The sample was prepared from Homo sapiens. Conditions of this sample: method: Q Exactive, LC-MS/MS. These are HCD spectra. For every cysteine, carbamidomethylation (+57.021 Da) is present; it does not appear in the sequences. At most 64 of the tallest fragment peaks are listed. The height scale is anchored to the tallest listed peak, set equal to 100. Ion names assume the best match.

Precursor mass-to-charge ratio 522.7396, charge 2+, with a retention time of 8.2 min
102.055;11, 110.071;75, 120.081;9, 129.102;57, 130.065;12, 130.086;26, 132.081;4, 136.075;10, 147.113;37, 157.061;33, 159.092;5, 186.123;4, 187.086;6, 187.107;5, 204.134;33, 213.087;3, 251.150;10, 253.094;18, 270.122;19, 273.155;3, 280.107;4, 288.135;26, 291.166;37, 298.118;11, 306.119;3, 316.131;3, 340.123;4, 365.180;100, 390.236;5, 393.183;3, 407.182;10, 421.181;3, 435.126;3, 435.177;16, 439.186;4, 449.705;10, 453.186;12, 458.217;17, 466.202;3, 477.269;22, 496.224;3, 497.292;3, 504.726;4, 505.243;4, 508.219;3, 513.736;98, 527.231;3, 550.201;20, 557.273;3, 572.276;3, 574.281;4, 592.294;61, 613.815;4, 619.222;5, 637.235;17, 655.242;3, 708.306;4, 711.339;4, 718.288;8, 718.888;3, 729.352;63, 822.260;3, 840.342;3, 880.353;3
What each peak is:
ion	m/z
y1 +K	147.113
y2 +G	204.134
y3 +S	291.166
y4 +V	390.236
y5 +S	477.269
y6 +D	592.294
y7 +H	729.352
y7++	365.180
y8++ +W	458.217
b2 +EW	316.131
b3 +H	453.186
b5 +DS	655.242
b7++ +VS	421.181
y1-H2O	129.102
y1-NH3	130.086
y2-H2O	186.123
y2-NH3	187.107
y3-H2O	273.155
y6-H2O	574.281
y7-H2O	711.339
y8-NH3++	449.705
b2-H2O	298.118
b3-H2O	435.177
b4-H2O	550.201
b5-H2O	637.235
b8-H2O	880.353
a1	102.055
a2	288.135
prec-H2O++	513.736
internal HD	253.094
internal HDS	340.123
imm H	110.071
imm W	159.092
Top hit: EWHDSVSGK
Reliability: firm
Formula: C45H65N13O16
Theoretical neutral mass: 1043.4672 Da
Taxon: Homo sapiens
Measured neutral mass: 1043.465 Da
Residues the ladder does not order: none